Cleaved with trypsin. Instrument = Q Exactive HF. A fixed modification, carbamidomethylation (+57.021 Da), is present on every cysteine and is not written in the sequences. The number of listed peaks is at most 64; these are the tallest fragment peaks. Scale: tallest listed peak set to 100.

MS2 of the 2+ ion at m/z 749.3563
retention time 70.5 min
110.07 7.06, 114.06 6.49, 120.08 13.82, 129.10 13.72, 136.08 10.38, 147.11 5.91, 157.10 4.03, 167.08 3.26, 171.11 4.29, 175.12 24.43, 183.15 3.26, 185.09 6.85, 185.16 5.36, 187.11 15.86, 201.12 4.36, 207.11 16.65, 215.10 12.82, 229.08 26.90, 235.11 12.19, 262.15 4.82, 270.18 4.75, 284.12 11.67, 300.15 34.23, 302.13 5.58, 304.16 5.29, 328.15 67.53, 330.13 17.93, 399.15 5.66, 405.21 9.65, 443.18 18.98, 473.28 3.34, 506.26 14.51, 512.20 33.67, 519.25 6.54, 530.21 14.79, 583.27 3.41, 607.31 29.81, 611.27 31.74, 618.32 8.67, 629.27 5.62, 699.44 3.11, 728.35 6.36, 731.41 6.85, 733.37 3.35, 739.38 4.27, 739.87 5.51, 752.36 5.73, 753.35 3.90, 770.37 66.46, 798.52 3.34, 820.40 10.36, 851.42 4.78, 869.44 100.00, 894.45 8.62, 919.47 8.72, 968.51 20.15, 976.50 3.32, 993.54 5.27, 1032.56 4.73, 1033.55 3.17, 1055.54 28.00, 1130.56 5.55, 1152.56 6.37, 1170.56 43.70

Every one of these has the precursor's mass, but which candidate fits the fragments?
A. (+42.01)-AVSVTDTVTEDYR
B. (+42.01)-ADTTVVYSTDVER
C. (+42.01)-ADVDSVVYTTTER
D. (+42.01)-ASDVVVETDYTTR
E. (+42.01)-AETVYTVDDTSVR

C, peptide (+42.01)-ADVDSVVYTTTER. Per candidate, the matched b and y ions number 3 for A, 5 for B, 17 for C, 2 for D and 2 for E.

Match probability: 0.99
Peaks accounted for: {"114.06": "b1", "136.08": "imm Y", "175.12": "y1", "187.11": "internal SV", "215.10": "internal DV", "229.08": "b2", "284.12": "internal VDS-H2O", "300.15": "a3", "302.13": "internal VDS", "304.16": "y2", "328.15": "b3", "330.13": "internal DVD", "405.21": "y3", "443.18": "b4", "506.26": "y4", "512.20": "b5-H2O", "530.21": "b5", "607.31": "y5", "611.27": "b6-H2O", "629.27": "b6", "728.35": "b7", "752.36": "y6-H2O", "770.37": "y6", "851.42": "y7-H2O", "869.44": "y7", "968.51": "y8", "1055.54": "y9", "1152.56": "y10-H2O", "1170.56": "y10"}